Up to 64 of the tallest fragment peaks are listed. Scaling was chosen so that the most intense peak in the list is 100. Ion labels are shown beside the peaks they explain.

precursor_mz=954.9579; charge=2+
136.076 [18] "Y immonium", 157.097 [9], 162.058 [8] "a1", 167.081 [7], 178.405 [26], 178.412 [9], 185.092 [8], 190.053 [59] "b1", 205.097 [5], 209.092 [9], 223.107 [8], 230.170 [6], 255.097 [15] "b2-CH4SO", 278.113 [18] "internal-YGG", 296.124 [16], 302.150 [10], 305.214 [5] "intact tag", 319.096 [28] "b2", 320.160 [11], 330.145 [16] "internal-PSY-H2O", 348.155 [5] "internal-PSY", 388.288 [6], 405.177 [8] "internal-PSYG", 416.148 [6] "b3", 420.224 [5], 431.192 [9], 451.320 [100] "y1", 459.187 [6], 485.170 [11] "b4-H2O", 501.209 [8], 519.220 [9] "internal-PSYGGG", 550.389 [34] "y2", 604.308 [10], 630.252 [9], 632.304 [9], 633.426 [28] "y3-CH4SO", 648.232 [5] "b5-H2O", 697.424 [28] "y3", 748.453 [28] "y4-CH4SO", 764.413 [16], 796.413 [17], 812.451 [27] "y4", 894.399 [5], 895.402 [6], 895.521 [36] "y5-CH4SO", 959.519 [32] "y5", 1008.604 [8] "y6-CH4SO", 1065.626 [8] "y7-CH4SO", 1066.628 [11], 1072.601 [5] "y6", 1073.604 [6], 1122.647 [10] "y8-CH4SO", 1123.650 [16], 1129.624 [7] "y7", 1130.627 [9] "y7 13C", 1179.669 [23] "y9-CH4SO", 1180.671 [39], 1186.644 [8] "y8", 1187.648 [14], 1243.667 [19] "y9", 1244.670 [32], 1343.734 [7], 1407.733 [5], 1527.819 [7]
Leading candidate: (+42.01)-M(+15.99)EPSYGGGLFDM(+15.99)VK(+304.21) (secure)
PTMs: acetylation on the N-terminus, oxidation on M1, oxidation on M12 and a TMTpro tag on K14; Calculated monoisotopic mass: 1907.8970 Da; Backbone bonds with an ion: 12 of 13; From protein: Auxilin (DNAJC6, O75061); Protein's organism: Homo sapiens

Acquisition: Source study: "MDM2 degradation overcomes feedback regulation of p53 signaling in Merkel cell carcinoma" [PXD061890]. Biological source: Homo sapiens. Proteins were cut into peptides with trypsin. Instrument used: Orbitrap Fusion Lumos. Fragmentation used: HCD.